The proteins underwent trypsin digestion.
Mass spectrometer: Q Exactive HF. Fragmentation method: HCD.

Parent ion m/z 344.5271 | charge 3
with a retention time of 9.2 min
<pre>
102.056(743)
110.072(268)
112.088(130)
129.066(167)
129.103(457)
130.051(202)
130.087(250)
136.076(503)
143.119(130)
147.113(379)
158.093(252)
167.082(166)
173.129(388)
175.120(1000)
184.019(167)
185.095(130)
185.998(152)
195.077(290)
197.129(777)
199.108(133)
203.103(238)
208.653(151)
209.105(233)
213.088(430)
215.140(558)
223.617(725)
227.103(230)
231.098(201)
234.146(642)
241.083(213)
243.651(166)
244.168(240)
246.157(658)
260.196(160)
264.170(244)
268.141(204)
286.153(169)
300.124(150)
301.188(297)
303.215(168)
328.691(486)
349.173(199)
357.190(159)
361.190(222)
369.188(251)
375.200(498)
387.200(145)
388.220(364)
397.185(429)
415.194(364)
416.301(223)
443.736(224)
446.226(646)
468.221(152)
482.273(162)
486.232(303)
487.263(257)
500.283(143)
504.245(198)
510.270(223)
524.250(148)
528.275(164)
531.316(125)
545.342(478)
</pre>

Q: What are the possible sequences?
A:
1. QTQEEIKR (highly likely)

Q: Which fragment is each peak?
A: 175.120: y1; 303.215: y2; 416.301: y3; 208.653: y3++; 545.342: y4; 158.093: y1-NH3; 264.170: y4-H2O++; 328.691: y5-H2O++; 443.736: y7-NH3++; 213.088: b2-NH3; 102.056: imm(E); 112.088: imm(R-NH3)